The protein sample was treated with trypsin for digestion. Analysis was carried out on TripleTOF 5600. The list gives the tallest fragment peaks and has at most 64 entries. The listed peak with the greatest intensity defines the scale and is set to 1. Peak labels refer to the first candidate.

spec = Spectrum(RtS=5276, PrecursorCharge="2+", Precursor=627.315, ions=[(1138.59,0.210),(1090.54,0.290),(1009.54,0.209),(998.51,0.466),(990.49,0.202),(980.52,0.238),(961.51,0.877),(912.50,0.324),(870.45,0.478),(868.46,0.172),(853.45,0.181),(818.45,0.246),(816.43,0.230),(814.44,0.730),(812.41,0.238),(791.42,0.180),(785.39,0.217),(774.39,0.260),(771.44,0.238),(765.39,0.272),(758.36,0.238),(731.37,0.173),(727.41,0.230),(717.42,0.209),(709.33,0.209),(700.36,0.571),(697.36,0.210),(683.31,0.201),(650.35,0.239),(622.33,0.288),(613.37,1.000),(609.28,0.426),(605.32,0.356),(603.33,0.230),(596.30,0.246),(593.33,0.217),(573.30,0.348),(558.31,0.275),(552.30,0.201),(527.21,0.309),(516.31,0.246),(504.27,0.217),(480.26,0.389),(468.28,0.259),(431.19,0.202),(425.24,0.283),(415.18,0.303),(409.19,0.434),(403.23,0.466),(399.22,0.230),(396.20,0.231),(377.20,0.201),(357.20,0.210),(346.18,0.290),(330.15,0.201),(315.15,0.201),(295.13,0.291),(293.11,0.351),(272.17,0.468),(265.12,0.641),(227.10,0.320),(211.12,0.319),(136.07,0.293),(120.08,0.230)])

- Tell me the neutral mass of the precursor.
  Computed: 1252.615 Da. Method: (m/z − 1.00728) × 2.

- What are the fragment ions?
  403.23 y4
516.31 y5 +I
613.37 y6 +P
727.41 y7 +N
814.44 y8 +S
961.51 y9 +F
1090.54 y10 +E
293.11 b2 +YE
527.21 b4 +FS
265.12 a2
136.07 immonium Y

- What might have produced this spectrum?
  * YEFSNPIGQAK | 99%

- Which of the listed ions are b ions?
  b2 and b4.